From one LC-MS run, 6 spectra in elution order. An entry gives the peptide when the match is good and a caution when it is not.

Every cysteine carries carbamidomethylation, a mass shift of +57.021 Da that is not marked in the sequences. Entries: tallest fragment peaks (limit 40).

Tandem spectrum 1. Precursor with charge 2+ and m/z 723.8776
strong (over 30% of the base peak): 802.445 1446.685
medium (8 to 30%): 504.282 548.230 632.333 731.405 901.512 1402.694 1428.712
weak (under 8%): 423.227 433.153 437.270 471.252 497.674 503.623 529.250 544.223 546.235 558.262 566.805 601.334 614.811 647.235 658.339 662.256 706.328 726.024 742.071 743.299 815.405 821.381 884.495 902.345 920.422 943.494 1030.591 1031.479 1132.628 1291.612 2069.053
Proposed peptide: ISDTEVAVQQQTK
Reliability: fairly confident, 90%
Modified residues: none; Mass error: +3.1 ppm; Cleavages seen: 5 of 12
Fragment matches:
- 504.282: y4
- 546.235: b5
- 614.811: y11-H2O++
- 632.333: y5
- 658.339: y12-H2O++
- 731.405: y6
- 802.445: y7
- 815.405: b8
- 884.495: y8-NH3
- 901.512: y8

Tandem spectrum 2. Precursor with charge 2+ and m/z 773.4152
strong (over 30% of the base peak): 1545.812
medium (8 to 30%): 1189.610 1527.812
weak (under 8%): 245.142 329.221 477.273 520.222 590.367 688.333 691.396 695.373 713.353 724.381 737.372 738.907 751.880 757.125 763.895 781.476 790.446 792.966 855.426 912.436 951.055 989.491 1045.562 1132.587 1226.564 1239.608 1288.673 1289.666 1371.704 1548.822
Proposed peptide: VGTVGSD(-18.01)GTVTLSTAAK
Reliability: doubtful, 20%
Alternatives: VGTVGSDGT(-18.01)VTLSTAAK, doubtful, 15%; anything else, leaning, 65%
Localization is not certain.
Fragment matches for the first candidate:
- 477.273: y5
- 691.396: y7
- 695.373: y15++
- 855.426: b10
- 1045.562: y11
- 1132.587: y12
- 1189.610: y13
- 1239.608: b14-H2O
- 1288.673: y14
- 1289.666: y14 M+1
- 1371.704: y15-H2O
- 1545.812: parent

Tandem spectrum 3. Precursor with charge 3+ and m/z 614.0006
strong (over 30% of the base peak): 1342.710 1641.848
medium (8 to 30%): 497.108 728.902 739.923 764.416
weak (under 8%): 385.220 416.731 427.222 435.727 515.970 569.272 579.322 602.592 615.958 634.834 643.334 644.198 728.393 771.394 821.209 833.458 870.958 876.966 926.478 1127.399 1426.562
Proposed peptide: VVDALGQPIDGKGQ(+0.98)INSK
Reliability: tentative, 40%
Alternatives: VVDALGQPIDGKGQIN(+0.98)SK, tentative, 40%; anything else, doubtful, 20%
Localization is not certain.
Source protein: ATP synthase subunit alpha (atp1, A0A222AK68); Species: Phytophthora nicotianae
Fragment matches for the first candidate:
- 416.731: y8++
- 579.322: y11++
- 634.834: y12-NH3++
- 643.334: y12++
- 728.393: y14++
- 870.958: y17++
- 1342.710: y13
- 1641.848: y16

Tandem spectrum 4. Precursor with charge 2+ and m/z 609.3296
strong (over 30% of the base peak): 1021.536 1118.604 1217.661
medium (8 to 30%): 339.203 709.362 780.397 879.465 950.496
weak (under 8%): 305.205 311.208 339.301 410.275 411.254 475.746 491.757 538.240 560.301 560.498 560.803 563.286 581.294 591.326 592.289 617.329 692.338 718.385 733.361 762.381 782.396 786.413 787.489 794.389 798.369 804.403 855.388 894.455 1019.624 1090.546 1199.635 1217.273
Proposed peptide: VPAAVAQE(+14.02)FSGK
Reliability: leaning, 80%
Alternatives: anything else, doubtful, 20%
Fragment matches:
- 311.208: a4
- 339.203: b4
- 475.746: y9++
- 563.286: y5-H2O
- 581.294: y5
- 692.338: y6-NH3
- 709.362: y6
- 762.381: y7-H2O
- 780.397: y7
- 879.465: y8
- 950.496: y9
- 1021.536: y10
- 1118.604: y11
- 1217.661: parent

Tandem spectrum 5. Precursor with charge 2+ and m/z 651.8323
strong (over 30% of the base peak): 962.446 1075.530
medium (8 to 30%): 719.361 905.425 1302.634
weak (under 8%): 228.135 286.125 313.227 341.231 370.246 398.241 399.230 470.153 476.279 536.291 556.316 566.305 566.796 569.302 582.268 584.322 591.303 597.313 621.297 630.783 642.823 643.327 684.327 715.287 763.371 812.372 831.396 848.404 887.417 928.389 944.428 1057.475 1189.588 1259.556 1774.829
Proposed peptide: GGILGGEQDDLTK
Reliability: confident, 99%
Modified residues: none; Mass error: +2.9 ppm; Cleavages seen: 6 of 12
Fragment matches:
- 228.135: b3
- 370.246: a5
- 398.241: b5
- 591.303: y5
- 642.823: parent-H2O++
- 719.361: y6
- 848.404: y7
- 887.417: y8-H2O
- 905.425: y8
- 944.428: y9-H2O
- 962.446: y9
- 1075.530: y10

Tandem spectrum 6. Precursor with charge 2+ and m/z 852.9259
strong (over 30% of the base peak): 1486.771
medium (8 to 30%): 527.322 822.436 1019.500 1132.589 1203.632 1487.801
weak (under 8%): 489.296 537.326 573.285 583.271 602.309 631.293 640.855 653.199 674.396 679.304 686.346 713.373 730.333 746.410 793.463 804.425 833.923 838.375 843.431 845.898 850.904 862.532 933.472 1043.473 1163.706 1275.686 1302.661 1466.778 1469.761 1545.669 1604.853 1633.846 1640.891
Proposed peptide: AM(+15.99)PSVALSEEFPSVPK
Reliability: leaning, 75%
Alternatives: anything else, doubtful, 25%
Fragment matches:
- 527.322: y5
- 602.309: y11++
- 674.396: y6
- 686.346: b7
- 1019.500: y9
- 1132.589: y10
- 1203.632: y11
- 1469.761: y14-NH3
- 1486.771: y14
- 1633.846: y15

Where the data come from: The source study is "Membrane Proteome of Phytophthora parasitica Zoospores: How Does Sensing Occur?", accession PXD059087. The sample analysed here came from Phytophthora nicotianae. Recorded for this sample: material: zoospore flagella membrane fraction; time: zoospore stage; medium: V8 liquid medium, then 2% water agar for 7 days, zoospores released in water; extract: membrane-enriched (Mem-PER), SDS-PAGE gel band in-gel tryptic digest. Enzymatic digestion was performed using trypsin. Mass spectrometer used: timsTOF Pro.